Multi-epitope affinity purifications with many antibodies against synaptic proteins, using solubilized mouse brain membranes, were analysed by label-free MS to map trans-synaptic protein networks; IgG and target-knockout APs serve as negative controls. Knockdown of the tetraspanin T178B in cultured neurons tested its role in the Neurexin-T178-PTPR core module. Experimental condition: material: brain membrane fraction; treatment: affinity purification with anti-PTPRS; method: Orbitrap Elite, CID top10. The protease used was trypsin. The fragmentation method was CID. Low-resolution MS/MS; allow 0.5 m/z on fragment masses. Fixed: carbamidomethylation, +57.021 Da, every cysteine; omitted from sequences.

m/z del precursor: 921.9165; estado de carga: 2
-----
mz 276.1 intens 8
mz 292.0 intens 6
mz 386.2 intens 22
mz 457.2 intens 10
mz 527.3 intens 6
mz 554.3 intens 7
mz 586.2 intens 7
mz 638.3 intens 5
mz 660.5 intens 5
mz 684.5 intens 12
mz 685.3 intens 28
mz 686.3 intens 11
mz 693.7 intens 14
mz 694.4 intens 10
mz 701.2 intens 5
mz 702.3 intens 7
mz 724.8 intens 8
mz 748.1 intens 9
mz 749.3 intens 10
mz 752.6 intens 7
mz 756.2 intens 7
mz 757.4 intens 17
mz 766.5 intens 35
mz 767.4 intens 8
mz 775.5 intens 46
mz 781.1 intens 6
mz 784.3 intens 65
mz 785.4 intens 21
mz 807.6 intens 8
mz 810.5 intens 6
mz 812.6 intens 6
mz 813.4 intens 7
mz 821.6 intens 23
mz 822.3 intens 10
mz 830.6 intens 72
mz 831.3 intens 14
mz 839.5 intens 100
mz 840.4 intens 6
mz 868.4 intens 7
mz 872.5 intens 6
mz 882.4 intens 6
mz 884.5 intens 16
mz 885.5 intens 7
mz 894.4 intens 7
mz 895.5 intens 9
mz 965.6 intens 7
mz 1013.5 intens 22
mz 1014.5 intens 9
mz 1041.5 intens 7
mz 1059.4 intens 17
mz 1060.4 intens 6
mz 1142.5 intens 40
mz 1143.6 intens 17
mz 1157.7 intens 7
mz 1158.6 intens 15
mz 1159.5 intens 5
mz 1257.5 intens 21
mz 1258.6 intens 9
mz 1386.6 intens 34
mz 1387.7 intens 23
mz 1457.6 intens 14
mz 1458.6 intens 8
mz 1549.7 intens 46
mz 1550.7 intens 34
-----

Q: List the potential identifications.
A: TQRPAMVQTEDEYQF
Certainty: 99%

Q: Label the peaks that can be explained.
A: 276.1 y2-H2O | 386.2 b3 | 457.2 y3 | 554.3 b5 | 586.2 y4 | 685.3 b6 | 686.3 b6 isotope | 693.7 b12^2+ | 701.2 y5 | 766.5 b13-H2O^2+ or b7-H2O | 775.5 b13^2+ | 784.3 b7 | 785.4 b7 isotope | 807.6 y13^2+ | 839.5 b14^2+ | 884.5 a8 | 894.4 b8-H2O | 1013.5 b9 | 1014.5 b9 isotope | 1041.5 y8-H2O | 1059.4 y8 | 1060.4 y8 isotope | 1142.5 b10 | 1143.6 b10 isotope | 1158.6 y9 | 1159.5 y9 isotope | 1257.5 b11 | 1258.6 b11 isotope | 1386.6 b12 | 1387.7 b12 isotope | 1457.6 y12 | 1458.6 y12 isotope | 1549.7 b13 | 1550.7 b13 isotope

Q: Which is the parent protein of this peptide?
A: Receptor-type tyrosine-protein phosphatase S (Ptprs, B0V2N1, Mus musculus), residues 1876 to 1890 (other genes whose proteins hold it: 2).

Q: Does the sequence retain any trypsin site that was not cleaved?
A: None.

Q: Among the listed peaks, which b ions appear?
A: b3, b5, b6, b7, b9, b10, b11, b12, b13 and b14.

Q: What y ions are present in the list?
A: y3, y4, y5, y8, y9, y12 and y13.